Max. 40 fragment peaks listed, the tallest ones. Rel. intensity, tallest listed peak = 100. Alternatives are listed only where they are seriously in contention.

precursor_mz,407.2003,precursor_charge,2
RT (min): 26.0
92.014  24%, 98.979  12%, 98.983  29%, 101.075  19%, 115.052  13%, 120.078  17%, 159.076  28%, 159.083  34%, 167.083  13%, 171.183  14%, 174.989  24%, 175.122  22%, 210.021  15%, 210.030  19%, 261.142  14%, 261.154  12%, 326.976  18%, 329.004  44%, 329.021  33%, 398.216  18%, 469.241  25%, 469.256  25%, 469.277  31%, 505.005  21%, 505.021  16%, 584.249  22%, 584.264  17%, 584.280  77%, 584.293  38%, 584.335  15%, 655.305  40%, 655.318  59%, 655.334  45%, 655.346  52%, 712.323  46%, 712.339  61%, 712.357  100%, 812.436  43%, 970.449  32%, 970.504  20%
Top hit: TGADFFR
Confidence: confident, 99%
Calculated mass: 812.3817 Da
Backbone bonds with an ion: 4 of 6
Source protein: Elongation factor G (fusA, A0ABM9GR46)
Location: 145-151
Protein's organism: Streptomyces globisporus
Order not fixed by the main ion series: F5-R7
Matched peaks:
| m/z | ion |
|---|---|
| 159.076 | b2 |
| 469.256 | y3 |
| 584.280 | y4 |
| 655.318 | y5 |
| 712.339 | y6 |

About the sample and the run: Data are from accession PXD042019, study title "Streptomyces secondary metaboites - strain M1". The sample analysed here came from Streptomyces globisporus. Recorded for this sample: strain: M1 (rhizosphere isolate); material: mycelium (intracellular proteins); time: 3 days; extract: tryptic/Lys-C peptides of TCA-precipitated protein. The peptides result from digestion with trypsin. These spectra were measured on TripleTOF 5600.